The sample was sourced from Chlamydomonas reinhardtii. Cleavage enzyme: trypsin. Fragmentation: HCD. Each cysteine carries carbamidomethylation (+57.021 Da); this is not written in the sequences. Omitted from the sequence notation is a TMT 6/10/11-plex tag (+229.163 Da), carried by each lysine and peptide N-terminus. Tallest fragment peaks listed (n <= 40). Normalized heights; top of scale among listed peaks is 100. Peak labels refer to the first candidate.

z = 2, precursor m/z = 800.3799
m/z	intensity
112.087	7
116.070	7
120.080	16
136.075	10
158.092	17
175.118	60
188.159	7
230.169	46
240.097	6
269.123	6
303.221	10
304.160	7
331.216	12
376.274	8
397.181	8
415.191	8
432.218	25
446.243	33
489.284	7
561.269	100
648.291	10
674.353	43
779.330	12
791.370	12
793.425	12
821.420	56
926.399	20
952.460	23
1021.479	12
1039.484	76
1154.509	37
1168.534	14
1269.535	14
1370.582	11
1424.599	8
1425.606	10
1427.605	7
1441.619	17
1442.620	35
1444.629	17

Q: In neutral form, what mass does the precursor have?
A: Take the m/z, subtract 1.00728, multiply what remains by 2, and you get 1598.745 Da.

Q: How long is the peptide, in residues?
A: It contains 11 residues.

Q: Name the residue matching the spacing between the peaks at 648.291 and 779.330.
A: Measured gap 131.039 versus residue mass 131.040: a match to methionine (M).

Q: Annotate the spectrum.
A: y1 at 175.118, y2 at 304.160, y3 at 432.218, y5 at 648.291, y6 at 779.330, y7 at 926.399, y9 at 1154.509, y10 at 1269.535, b1 at 331.216, b2 at 446.243, b3 at 561.269, b4 at 674.353, b5 at 821.420, b6 at 952.460, b7 at 1039.484, b8 at 1168.534, y1-NH3 at 158.092, y3-NH3 at 415.191, b7-H2O at 1021.479, a1 at 303.221, a5 at 793.425, parent-H2O^2 at 791.370, immonium R-NH3 at 112.087, immonium F at 120.080, intact tag at 230.169

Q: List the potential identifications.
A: TDDIFMSEQER
Confidence: 0.99

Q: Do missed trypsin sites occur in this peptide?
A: There are none.

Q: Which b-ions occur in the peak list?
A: b1, b2, b3, b4, b5, b6, b7 and b8.